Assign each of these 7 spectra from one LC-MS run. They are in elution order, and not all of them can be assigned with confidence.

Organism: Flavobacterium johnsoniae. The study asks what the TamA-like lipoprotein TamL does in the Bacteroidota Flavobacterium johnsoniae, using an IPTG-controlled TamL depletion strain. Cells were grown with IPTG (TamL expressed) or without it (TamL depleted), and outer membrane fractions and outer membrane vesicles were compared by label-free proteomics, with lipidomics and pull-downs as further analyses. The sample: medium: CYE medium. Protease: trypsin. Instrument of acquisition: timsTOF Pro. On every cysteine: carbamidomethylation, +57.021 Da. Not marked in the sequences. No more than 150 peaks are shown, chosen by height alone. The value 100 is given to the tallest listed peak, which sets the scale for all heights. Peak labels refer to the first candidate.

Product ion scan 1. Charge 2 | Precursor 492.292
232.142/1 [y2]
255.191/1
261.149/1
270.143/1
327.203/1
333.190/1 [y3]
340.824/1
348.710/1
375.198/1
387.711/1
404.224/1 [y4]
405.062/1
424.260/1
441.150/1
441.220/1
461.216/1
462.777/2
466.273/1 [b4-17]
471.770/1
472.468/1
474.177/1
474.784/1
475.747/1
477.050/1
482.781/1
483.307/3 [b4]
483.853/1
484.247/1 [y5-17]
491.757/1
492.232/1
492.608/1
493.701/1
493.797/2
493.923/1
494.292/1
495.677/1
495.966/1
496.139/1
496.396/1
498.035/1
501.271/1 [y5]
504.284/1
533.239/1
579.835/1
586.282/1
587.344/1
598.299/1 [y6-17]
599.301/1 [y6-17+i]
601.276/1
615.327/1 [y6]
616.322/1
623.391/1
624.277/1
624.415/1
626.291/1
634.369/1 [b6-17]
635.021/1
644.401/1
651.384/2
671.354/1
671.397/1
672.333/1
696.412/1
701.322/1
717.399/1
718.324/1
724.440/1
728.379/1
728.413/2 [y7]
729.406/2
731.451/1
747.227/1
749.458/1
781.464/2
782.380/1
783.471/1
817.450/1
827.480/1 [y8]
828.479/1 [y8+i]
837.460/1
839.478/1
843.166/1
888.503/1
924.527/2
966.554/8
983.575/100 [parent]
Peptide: RVINPATGR
Match probability: 0.90

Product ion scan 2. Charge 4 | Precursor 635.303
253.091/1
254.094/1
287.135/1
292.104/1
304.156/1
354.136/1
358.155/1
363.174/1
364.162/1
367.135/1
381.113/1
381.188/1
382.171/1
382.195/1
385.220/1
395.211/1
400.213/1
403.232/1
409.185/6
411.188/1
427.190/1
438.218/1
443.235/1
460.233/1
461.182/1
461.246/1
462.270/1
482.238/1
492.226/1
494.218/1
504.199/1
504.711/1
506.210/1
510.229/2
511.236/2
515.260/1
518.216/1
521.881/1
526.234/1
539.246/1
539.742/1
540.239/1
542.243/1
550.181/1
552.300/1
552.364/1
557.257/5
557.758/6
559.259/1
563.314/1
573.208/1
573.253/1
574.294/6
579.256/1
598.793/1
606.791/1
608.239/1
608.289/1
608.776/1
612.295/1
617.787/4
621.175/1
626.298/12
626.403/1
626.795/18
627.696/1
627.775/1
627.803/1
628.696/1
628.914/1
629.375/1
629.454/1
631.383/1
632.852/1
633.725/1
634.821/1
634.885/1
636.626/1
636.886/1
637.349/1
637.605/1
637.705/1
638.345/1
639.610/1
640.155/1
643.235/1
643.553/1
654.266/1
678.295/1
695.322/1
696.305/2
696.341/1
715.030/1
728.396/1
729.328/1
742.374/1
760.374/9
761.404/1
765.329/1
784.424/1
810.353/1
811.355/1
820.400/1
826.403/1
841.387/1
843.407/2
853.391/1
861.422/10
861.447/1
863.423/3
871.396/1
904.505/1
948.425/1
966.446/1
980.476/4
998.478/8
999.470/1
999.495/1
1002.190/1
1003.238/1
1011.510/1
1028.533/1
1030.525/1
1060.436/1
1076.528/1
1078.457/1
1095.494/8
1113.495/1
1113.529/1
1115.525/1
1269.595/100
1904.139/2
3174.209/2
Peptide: unidentified

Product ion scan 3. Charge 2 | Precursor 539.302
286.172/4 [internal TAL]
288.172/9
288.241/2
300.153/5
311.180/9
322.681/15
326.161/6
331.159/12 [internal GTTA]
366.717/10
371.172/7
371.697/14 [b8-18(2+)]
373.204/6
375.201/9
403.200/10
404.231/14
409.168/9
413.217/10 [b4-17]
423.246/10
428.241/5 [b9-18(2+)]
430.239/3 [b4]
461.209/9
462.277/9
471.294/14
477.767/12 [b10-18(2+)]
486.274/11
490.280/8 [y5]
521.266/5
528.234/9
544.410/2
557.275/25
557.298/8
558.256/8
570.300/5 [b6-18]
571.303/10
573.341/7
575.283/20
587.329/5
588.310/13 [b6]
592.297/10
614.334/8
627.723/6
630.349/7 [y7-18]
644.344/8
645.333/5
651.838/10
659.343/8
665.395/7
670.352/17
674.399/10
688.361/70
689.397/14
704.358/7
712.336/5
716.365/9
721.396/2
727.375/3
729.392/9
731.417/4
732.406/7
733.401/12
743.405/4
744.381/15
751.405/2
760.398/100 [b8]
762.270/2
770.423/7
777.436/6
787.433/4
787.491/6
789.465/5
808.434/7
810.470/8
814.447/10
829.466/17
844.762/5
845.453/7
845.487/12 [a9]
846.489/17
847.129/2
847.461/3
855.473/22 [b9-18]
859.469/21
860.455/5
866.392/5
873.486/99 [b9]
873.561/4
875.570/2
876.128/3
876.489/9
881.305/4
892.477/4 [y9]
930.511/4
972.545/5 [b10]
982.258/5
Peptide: GKPFGTTALVS
Match probability: 0.98

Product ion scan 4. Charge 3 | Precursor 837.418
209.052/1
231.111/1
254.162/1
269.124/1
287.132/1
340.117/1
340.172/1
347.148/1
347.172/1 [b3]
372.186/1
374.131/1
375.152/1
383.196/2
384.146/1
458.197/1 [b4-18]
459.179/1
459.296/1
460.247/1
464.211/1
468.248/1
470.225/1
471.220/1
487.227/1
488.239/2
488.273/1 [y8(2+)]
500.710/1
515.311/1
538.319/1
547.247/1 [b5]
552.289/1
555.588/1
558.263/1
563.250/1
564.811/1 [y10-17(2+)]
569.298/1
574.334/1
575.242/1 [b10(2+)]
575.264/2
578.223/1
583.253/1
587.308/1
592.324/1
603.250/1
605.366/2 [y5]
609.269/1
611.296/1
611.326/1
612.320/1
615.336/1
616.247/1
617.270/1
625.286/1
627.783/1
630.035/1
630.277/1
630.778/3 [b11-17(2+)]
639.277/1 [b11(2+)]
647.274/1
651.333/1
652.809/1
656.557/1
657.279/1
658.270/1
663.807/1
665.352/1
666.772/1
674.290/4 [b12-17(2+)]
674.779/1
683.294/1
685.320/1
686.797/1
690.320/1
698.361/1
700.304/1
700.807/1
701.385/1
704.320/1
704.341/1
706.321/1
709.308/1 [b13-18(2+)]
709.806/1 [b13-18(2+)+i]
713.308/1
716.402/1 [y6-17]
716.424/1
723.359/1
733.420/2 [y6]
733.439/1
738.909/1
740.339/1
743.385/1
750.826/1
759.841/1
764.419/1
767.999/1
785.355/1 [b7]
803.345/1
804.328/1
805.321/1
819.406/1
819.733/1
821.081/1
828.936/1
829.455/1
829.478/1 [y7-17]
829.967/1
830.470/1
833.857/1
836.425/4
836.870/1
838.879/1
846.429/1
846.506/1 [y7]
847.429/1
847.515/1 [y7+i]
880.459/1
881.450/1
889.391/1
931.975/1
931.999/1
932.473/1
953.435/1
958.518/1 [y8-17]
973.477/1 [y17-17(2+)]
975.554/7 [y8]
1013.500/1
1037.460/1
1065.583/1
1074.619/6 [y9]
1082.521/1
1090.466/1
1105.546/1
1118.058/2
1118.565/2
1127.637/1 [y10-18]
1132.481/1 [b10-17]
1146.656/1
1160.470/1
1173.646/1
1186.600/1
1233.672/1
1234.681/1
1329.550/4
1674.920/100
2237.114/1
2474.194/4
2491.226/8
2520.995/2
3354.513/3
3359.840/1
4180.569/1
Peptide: QFAEATHSYNQSAVELQFPTIK at M+1
Match probability: 0.45
Could also be: QFAEATHSYN(deam)QSAVELQFPTIK (confidence 0.20); QFAEATHSYNQ(deam)SAVELQFPTIK (confidence 0.20)

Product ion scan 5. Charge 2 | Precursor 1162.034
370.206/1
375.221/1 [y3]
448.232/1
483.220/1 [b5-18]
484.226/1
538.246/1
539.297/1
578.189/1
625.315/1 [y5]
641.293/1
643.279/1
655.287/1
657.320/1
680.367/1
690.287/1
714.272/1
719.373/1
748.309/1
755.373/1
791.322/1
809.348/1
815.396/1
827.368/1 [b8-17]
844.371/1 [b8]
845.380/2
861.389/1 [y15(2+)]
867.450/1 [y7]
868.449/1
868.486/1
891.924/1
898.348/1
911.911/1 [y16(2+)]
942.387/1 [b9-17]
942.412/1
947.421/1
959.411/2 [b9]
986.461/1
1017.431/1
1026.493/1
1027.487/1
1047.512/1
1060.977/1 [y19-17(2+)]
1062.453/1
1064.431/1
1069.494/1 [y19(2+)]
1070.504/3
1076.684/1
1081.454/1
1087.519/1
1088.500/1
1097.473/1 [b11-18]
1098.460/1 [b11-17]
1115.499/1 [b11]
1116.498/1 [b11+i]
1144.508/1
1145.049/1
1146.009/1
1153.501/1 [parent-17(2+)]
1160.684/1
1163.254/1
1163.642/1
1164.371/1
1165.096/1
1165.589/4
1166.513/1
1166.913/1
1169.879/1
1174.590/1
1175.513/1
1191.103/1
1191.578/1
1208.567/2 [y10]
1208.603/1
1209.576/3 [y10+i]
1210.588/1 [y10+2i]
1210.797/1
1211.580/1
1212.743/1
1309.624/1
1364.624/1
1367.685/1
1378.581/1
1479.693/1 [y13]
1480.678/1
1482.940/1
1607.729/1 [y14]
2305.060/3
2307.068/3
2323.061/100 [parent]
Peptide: GQSIDTNQN(deam)GVPDELESYLDK
Match probability: 0.55

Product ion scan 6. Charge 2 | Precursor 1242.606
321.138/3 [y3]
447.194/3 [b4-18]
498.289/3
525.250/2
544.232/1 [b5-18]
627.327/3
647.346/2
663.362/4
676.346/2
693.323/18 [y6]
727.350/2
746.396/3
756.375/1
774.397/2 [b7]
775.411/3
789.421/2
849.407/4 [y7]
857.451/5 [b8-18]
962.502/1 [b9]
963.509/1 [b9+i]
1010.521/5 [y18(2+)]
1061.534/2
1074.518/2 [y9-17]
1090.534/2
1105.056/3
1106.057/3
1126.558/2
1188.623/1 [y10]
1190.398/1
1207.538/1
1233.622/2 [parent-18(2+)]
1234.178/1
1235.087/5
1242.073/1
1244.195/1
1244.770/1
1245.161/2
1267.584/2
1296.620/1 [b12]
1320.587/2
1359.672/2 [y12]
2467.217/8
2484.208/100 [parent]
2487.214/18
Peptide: EFSTPLVTSYGNPELRPQFTNS
Match probability: 0.90

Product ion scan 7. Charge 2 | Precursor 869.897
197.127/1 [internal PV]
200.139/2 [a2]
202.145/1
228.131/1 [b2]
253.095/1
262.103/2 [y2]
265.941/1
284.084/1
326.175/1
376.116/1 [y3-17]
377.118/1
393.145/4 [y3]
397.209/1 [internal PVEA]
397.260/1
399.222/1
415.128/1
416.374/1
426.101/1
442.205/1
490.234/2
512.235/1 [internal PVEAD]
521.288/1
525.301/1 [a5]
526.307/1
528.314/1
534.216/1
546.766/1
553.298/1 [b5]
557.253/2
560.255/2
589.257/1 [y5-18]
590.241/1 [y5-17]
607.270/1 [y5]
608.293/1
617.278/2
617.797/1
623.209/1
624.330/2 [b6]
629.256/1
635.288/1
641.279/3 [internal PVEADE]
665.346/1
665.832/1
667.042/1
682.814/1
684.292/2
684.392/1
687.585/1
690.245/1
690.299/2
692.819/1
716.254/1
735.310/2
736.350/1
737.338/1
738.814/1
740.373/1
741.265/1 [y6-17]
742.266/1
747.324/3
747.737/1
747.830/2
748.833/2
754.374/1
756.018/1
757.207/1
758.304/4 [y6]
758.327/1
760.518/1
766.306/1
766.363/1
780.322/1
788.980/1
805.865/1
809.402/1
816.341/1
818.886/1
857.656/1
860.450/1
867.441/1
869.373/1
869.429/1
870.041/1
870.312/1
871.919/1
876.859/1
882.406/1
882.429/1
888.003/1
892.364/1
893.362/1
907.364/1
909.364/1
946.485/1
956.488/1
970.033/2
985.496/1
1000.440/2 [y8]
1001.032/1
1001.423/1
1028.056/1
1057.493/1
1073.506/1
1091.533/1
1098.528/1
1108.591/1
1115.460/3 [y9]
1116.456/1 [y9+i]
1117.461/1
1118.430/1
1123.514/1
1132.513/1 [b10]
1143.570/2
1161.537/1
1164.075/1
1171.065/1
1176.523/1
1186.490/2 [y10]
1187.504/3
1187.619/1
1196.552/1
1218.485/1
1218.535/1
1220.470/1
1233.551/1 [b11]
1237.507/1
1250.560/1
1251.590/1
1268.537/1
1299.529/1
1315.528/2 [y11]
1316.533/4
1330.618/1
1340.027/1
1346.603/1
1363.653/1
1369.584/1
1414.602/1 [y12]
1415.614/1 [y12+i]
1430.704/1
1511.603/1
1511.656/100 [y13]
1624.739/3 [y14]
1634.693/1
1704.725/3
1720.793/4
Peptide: NIPVEADEIETLMNE, carrying a sodium ion in place of a proton (+21.982 Da) at an undetermined site
Match probability: 0.90